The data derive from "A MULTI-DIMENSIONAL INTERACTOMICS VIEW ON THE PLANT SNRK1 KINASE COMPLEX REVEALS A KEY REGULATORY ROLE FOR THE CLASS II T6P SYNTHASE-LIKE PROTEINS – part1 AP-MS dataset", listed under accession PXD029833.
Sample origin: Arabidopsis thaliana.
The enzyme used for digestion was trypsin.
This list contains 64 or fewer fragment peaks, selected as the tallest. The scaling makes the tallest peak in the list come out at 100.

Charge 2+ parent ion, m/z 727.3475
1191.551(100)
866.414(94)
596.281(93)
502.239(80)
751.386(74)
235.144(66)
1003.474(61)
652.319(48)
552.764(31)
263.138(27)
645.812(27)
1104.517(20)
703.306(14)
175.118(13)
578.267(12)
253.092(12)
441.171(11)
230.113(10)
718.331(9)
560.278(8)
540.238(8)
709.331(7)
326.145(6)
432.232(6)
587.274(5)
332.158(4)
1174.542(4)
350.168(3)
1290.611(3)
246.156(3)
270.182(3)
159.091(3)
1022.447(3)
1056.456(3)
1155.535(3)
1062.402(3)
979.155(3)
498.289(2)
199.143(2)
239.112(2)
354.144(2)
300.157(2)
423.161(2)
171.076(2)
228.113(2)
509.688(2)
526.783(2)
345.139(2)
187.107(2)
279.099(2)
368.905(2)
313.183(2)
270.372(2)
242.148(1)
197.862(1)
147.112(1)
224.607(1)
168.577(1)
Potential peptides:
1) YVSTHDVGYWAR	99%
PTMs: none
Error: +1.3 ppm
Explained intensity: 91%
Bond coverage: 10 of 11
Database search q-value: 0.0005
Ions assigned:
  159.091 imm W
  175.118 y1
  187.107 VS internal
  235.144 a2
  239.112 TH internal
  246.156 y2
  253.092 HD internal
  263.138 b2
  326.145 STH internal
  332.158 b3-H2O
  350.168 b3
  432.232 y3
  441.171 STHD internal
  502.239 y8 2+
  552.764 y9 2+
  578.267 y4-NH3
  587.274 y10-H2O 2+
  596.281 y10 2+
  645.812 y11 2+
  652.319 y5
  703.306 b6
  718.331 parent-H2O 2+
  751.386 y6
  866.414 y7
  1003.474 y8
  1022.447 b9
  1104.517 y9
  1191.551 y10
  1290.611 y11